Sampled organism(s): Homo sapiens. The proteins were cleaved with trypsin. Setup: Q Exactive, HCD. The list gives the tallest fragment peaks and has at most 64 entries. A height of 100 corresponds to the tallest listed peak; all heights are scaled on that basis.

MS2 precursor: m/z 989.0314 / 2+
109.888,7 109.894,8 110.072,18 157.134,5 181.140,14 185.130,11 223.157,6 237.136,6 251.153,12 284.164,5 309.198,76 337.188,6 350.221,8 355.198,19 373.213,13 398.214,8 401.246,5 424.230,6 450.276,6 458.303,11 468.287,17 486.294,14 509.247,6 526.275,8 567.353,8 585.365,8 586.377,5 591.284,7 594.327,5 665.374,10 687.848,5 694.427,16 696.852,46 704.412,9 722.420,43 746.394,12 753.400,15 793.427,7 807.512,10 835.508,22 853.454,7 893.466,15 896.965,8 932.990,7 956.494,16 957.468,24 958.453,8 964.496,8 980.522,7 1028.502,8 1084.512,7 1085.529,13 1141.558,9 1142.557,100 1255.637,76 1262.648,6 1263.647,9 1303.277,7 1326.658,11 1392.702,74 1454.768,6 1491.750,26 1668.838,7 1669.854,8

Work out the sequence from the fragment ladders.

A neutral mass of 1976.048 Da follows from the precursor at m/z 989.0314 with charge 2+.

Beginning at water plus a proton (19.018), read the y ions from the C-terminus:
y1 181.140: +162.122 = R(+6.02)
y(n) 309.198: +128.058 = a mass that would fit Q, or A + G
y(n) 424.230: +115.032 = D
y(n) 594.327: +170.097 = a mass that would fit A + V, or G + L/I
y(n) 665.374: +71.047 = A
y(n) 793.427: +128.053 = Q
y(n) 956.494: +163.067 = Y
y(n) 1085.529: +129.035 = E
y(n) 1142.557: +57.028 = G
y(n) 1255.637: +113.080 = L/I
y(n) 1392.702: +137.065 = H
y(n) 1491.750: +99.048 = V
Interval from the last y ion to the full peptide (MH+): 485.31 = residues left unassigned

b series, read from the N-terminus, starting from a proton (1.007):
b2 185.130: +184.123 = a mass that would fit A + L/I
b4 373.213: +188.083 = a mass that would fit S + T
b5 486.294: +113.081 = L/I
b6 585.365: +99.071 = V
b7 722.420: +137.055 = H
b8 835.508: +113.088 = L/I
b(n) 1454.768: +619.260 = residues left unassigned

Between the cleavages of b 1454.768 and y 594.327, by the precursor mass: 71.03 = A
Between the cleavages of b 1454.768 and y 424.230, by the precursor mass: 99.06 = V

Result: {184.123}{188.083}LVHLGEYQAAVD{128.058}R[Label:13C(6)], incomplete where a mass is shown. Mass does not tell L from I, so L stands for either.

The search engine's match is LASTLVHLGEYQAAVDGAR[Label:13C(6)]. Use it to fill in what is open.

LA accounts for the 184.123 gap (calc. 184.121).
ST accounts for the 188.083 gap (calc. 188.080).
GA accounts for the 128.058 gap (calc. 128.059).
Its calculated mass is 1976.042 Da, and the precursor gives 1976.048.

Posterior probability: 0.99
Matched peaks: 181.140 is y_1, 309.198 is y_3, 424.230 is y_4, 594.327 is y_6, 665.374 is y_7, 793.427 is y_8, 956.494 is y_9, 1085.529 is y_10, 1142.557 is y_11, 1255.637 is y_12, 1392.702 is y_13, 696.852 is y_13^2+, 1491.750 is y_14, 746.394 is y_14^2+, 853.454 is y_16^2+, 896.965 is y_17^2+, 185.130 is b_2, 373.213 is b_4, 486.294 is b_5, 585.365 is b_6, 722.420 is b_7, 835.508 is b_8, 1454.768 is b_14, 1668.838 is b_16, 687.848 is y_13-18^2+, 355.198 is b_4-18, 468.287 is b_5-18, 567.353 is b_6-18, 704.412 is b_7-18, 157.134 is a_2, 694.427 is a_7, 807.512 is a_8, 980.522 is parent-17^2+, 223.157 is HL-28 internal, 237.136 is VH internal, 251.153 is HL internal, 350.221 is LVH internal, 110.072 is imm(H), 1669.854 is b_16 isotope